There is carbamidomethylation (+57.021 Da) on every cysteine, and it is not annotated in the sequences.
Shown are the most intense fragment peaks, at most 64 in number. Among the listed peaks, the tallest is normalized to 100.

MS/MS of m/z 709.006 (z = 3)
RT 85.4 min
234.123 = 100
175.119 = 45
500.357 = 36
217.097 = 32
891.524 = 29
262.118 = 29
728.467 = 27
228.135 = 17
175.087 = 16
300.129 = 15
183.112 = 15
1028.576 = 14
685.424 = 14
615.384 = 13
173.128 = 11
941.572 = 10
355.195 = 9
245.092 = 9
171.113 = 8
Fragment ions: y1 at 175.12, y4 at 500.36, y5 at 615.38, y6 at 728.47, y7 at 891.52, y8 at 1028.58, b2 at 262.12, b2-NH3 at 245.09, a2 at 234.12, internal NNA at 300.13
What it could be:
* NFNNAYDEEHYLDLLVR | 90%
Formula: C95H137N25O31 | Calculated mass: 2123.9912 Da | Bonds covered: 7 of 16 | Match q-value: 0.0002 | Residues whose order the peaks leave open: N1-F2, N3-E9, L14-V16

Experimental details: The sample derives from Microbacterium sp. The study examines the proteome of Microbacterium sp. HG3 exposed to 10 µM uranyl nitrate compared with unexposed control cultures. Samples were taken 30 min, 4 h and 24 h after exposure, and spectra were searched against a protein database derived from the strain's complete genome. Conditions of this sample: strain: HG3. enzyme=trypsin. Instrument = Q Exactive HF.